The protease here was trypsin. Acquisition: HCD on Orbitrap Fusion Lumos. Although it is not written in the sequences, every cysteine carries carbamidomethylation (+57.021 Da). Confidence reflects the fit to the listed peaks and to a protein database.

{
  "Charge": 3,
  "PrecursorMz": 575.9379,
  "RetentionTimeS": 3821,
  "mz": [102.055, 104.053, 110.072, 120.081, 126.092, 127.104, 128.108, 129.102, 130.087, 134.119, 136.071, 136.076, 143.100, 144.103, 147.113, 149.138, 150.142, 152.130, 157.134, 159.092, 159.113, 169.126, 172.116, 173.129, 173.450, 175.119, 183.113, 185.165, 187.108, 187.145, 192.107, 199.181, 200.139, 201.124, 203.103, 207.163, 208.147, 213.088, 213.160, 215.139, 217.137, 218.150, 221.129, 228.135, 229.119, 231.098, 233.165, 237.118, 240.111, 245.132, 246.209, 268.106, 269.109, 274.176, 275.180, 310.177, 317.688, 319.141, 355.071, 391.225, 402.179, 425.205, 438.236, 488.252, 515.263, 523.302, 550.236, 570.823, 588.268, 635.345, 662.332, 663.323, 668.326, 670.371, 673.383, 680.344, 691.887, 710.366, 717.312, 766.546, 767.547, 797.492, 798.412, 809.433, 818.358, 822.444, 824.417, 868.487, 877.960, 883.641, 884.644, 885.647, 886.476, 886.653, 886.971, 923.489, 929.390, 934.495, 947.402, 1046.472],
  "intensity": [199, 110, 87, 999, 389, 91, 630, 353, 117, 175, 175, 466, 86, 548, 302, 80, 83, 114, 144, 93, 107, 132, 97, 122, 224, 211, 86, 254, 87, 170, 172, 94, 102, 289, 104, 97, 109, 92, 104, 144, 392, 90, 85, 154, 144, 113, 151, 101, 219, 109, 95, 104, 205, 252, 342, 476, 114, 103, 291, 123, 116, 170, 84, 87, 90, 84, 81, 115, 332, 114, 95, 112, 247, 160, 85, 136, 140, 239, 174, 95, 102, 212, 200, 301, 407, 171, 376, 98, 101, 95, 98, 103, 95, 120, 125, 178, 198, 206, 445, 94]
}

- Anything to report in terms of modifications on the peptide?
  Yes, report deamidation on Q10.

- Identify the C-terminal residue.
  The residue is lysine (K).

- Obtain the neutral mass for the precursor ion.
  It is 1724.792 Da, since (m/z − 1.00728) × 3 gives that value.

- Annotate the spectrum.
  - 147.113: y1 +K
- 310.177: y2 +Y
- 425.205: y3 +D
- 588.268: y4 +Y
- 717.312: y5 +Q[Deamidated]
- 818.358: y6 +T
- 947.402: y7 +E
- 1046.472: y8 +V
- 228.135: b2 +IN
- 680.344: b6
- 129.102: y1-H2O
- 130.087: y1-NH3
- 929.390: y7-H2O
- 515.263: b5-H2O
- 662.332: b6-H2O
- 200.139: a2
- 319.141: internal NGF
- 102.055: immonium E
- 120.081: immonium F
- 136.076: immonium Y

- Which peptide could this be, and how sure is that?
  INGFTFVETQ[Deamidated]YDYK
Confidence in the match: 99%
Other contenders: none close

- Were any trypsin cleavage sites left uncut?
  No site was missed.